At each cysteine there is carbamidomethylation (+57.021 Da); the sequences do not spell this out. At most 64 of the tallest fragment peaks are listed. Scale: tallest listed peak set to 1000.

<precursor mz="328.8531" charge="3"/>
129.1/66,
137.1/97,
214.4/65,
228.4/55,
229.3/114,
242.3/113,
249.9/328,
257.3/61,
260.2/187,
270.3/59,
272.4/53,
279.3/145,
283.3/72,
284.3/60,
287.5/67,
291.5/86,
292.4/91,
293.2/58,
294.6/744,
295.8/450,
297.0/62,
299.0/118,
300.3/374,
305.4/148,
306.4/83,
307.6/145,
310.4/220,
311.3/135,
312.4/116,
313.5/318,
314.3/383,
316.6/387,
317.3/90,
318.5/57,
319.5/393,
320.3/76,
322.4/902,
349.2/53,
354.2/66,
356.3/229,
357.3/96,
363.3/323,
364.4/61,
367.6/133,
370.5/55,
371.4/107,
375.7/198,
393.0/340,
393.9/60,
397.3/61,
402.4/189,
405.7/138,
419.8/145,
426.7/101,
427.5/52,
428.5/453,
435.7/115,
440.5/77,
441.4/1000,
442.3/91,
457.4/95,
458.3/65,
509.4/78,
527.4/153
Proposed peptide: ALDGTVVSSK[Label:13C(6)15N(2)]
Posterior probability: 0.65
Observed mass: 983.537 Da
Fragment annotation:
129.1/66 (none),
137.1/97 (none),
214.4/65 (none),
228.4/55 (none),
229.3/114 (none),
242.3/113 (y2),
249.9/328 (none),
257.3/61 (none),
260.2/187 (none),
270.3/59 (none),
272.4/53 (none),
279.3/145 (b6(2+)),
283.3/72 (none),
284.3/60 (none),
287.5/67 (none),
291.5/86 (none),
292.4/91 (none),
293.2/58 (none),
294.6/744 (none),
295.8/450 (none),
297.0/62 (none),
299.0/118 (none),
300.3/374 (b3),
305.4/148 (none),
306.4/83 (none),
307.6/145 (none),
310.4/220 (none),
311.3/135 (none),
312.4/116 (none),
313.5/318 (none),
314.3/383 (none),
316.6/387 (none),
317.3/90 (none),
318.5/57 (none),
319.5/393 (none),
320.3/76 (none),
322.4/902 (none),
349.2/53 (none),
354.2/66 (none),
356.3/229 (none),
357.3/96 (none),
363.3/323 (none),
364.4/61 (none),
367.6/133 (none),
370.5/55 (none),
371.4/107 (none),
375.7/198 (none),
393.0/340 (none),
393.9/60 (none),
397.3/61 (none),
402.4/189 (none),
405.7/138 (none),
419.8/145 (none),
426.7/101 (none),
427.5/52 (none),
428.5/453 (y4),
435.7/115 (none),
440.5/77 (none),
441.4/1000 (none),
442.3/91 (none),
457.4/95 (y9(2+)),
458.3/65 (none),
509.4/78 (none),
527.4/153 (y5)

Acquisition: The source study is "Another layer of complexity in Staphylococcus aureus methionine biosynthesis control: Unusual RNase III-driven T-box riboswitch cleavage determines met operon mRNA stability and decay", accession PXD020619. The biological source of the sample is Staphylococcus aureus subsp. aureus str. Newman. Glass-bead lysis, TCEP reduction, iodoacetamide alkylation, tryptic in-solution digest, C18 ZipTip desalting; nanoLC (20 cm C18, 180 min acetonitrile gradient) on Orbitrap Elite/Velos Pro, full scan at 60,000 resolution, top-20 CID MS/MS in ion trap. Proteins were proteolysed with trypsin. The data were collected using CID fragmentation. Expect fragment mass errors of up to 0.5 m/z.